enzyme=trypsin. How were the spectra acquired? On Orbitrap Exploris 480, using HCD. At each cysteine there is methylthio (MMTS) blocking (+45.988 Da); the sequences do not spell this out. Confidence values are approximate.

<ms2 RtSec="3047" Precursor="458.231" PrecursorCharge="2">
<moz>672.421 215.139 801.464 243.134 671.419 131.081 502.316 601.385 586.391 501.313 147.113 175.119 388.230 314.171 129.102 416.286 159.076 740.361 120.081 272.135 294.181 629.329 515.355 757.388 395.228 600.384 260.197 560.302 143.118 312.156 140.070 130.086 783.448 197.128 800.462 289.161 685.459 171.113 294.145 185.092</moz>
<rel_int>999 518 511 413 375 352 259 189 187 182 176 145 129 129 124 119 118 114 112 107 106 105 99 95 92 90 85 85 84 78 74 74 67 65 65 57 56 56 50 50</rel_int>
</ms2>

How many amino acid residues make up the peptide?
It has 8 residues.

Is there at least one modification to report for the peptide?
No reportable modification.

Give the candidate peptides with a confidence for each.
{"SAQSFTFK": "confident"}

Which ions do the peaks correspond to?
120.081 [immonium F] | 129.102 [y1-H2O] | 130.086 [y1-NH3] | 131.081 [a2] | 147.113 [y1] | 159.076 [b2] | 294.181 [y2] | 395.228 [y3] | 629.329 [y5] | 740.361 [y6-NH3] | 757.388 [y6]
Likely interfering peptide: IEAVLVNR, charge 2, m/z 457.28; its peaks: 175.119 [y1] | 243.134 [b2] | 289.161 [y2] | 314.171 [b3] | 388.230 [y3] | 501.313 [y4] | 600.384 [y5] | 671.419 [y6] | 800.462 [y7]